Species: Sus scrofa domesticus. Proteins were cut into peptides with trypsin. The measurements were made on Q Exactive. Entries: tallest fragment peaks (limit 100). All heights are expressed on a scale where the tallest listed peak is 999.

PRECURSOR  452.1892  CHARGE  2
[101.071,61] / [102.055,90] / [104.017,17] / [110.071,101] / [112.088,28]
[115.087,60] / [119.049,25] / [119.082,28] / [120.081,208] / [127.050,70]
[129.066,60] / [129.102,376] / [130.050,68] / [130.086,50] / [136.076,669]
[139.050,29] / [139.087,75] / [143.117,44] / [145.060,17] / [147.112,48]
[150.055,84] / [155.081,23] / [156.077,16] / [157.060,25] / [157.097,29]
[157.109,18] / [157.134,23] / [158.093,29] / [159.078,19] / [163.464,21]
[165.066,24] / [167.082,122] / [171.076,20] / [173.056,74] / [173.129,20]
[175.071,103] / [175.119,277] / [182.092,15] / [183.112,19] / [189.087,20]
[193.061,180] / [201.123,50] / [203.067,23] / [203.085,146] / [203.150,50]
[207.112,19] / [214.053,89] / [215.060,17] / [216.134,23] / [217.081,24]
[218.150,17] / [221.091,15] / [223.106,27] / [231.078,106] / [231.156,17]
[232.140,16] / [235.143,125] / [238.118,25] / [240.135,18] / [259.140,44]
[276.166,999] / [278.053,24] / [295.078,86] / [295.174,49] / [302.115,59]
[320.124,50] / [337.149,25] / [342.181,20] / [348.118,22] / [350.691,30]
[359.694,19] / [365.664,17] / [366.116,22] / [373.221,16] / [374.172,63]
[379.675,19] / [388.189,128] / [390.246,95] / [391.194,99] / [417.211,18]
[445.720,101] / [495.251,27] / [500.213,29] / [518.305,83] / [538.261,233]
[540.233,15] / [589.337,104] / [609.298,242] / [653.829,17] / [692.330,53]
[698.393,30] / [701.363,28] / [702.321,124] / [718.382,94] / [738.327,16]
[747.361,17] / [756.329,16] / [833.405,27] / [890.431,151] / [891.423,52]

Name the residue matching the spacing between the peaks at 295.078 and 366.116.
Taking the difference yields 71.038, in agreement with alanine (A), residue mass 71.037.

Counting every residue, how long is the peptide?
Length: 7 residues.

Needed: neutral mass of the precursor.
Neutral mass: 902.364 Da; formula: (m/z − 1.00728) × 2.

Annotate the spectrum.
175.119 = y1 +R; 276.166 = y2 +T; 391.194 = y3 +D; 538.261 = y4 +F; 609.298 = y5 +A; 756.329 = y6 +M(+15.99); 295.078 = b2 +M(+15.99)M(+15.99); 366.116 = b3 +A; 157.109 = y1-H2O; 158.093 = y1-NH3; 259.140 = y2-NH3; 692.330 = y6-CH4SO; 738.327 = y6-H2O; 231.078 = b2-CH4SO; 302.115 = b3-CH4SO; 112.088 = imm R-NH3; 120.081 = imm F

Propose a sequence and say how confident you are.
M(+15.99)M(+15.99)AFDTR
Est. probability: 99%
Other candidates: n/a

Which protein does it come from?
Vacuolar protein sorting 13 homolog D (VPS13D, A0A8D0V9W6), residues 2339 to 2345; the same sequence is also encoded elsewhere (other genes: 14).

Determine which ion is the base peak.
The annotation at m/z 276.166 is y2, which stands for the last 2 residues (TR), charge 1+.